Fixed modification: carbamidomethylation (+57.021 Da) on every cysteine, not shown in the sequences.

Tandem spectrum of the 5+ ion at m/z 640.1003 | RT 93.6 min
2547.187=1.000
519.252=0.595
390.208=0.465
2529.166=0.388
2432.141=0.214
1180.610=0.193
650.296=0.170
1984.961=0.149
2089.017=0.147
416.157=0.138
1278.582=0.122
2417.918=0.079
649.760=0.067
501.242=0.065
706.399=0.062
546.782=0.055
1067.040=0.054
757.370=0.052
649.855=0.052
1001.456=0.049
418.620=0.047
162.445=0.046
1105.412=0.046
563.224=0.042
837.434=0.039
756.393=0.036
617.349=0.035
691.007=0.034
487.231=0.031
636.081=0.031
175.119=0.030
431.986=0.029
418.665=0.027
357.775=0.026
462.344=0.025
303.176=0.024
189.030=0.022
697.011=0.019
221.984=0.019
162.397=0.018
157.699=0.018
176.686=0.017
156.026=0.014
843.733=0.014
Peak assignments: {"175.119": "y(1) +R", "303.176": "y(2) +Q", "390.208": "y(3) +S", "519.252": "y(4) +E", "650.296": "y(5) +M", "416.157": "b(3) +YDH", "563.224": "b(4) +F", "1001.456": "b(10)", "756.393": "b(14)++", "2089.017": "b(19)", "697.011": "b(19)+++", "2432.141": "b(22) +LDD", "2547.187": "b(23) +D", "501.242": "y(4)-H2O", "2529.166": "b(23)-H2O"}
Best match: YDHFGGGGPILQLRPHEVDLDDDMESQR (fairly high)
Modified residues: none
Calculated mass: 3195.4680 Da
Cleavages seen: 11 of 27
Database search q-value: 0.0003

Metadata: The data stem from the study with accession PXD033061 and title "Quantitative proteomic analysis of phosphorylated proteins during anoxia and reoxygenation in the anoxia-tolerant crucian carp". Derived from Carassius carassius. Sample details: material: brain; extract: phosphopeptides (TiO2 enrichment). Peptides were produced with trypsin as the protease. Spectra from Q Exactive.